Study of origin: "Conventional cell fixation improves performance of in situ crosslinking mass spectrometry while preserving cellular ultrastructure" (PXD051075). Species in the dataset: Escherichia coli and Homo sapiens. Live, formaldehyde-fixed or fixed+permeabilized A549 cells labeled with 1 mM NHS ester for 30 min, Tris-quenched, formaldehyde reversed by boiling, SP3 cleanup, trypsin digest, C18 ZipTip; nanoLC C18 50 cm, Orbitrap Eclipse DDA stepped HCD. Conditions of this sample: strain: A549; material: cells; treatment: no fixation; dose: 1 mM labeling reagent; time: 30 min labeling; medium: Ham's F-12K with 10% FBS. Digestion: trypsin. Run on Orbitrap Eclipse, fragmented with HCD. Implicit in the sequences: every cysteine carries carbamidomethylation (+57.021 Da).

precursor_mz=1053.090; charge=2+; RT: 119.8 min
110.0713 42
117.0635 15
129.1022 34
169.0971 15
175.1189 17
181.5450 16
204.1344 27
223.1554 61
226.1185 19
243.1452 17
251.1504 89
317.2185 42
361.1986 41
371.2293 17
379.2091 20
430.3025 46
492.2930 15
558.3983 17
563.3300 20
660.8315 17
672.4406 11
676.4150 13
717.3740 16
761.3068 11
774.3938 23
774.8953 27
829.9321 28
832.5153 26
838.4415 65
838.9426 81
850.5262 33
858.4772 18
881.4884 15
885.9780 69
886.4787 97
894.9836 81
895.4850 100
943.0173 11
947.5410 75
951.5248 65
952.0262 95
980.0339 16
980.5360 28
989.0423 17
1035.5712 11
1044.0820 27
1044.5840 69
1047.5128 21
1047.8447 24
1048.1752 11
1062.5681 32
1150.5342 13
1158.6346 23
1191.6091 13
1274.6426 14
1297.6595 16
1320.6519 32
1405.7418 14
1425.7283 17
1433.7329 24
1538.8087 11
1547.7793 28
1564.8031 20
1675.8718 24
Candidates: {"HLQLAIRN[Deamidated]DEELNKLLGK": "very high, 99%"}
PTMs: deamidation on N8
Molecular formula: C92H157N27O29
Calculated mass: 2104.1641 Da
Intensity explained: 83%
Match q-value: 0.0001
Neutral mass: 2104.165 Da
Order taken from the database: H1-L2
Peak labels:
110.0713,imm H
129.1022,y1-H2O
204.1344,y2
223.1554,a2
243.1452,int(NK)
251.1504,b2
317.2185,y3
361.1986,b3-H2O
379.2091,b3
430.3025,y4
492.2930,b4
558.3983,y5
563.3300,b5
660.8315,b11 2+
672.4406,y6
676.4150,b6
717.3740,b12 2+
774.3938,b13 2+
774.8953,b13 2+ isotope
829.9321,b14-NH3 2+
832.5153,b7
838.4415,b14 2+
838.9426,b14 2+ isotope
885.9780,b15-H2O 2+
886.4787,b15-NH3 2+
894.9836,b15 2+
895.4850,b15 2+ isotope
943.0173,b16-NH3 2+
947.5410,b8
951.5248,b16 2+
952.0262,b16 2+ isotope
980.0339,b17 2+
980.5360,b17 2+ isotope
1044.0820,p-H2O 2+
1044.5840,p-NH3 2+
1062.5681,b9
1158.6346,y10
1191.6091,b10
1320.6519,b11
1405.7418,a12
1433.7329,b12
1547.7793,b13
1675.8718,b14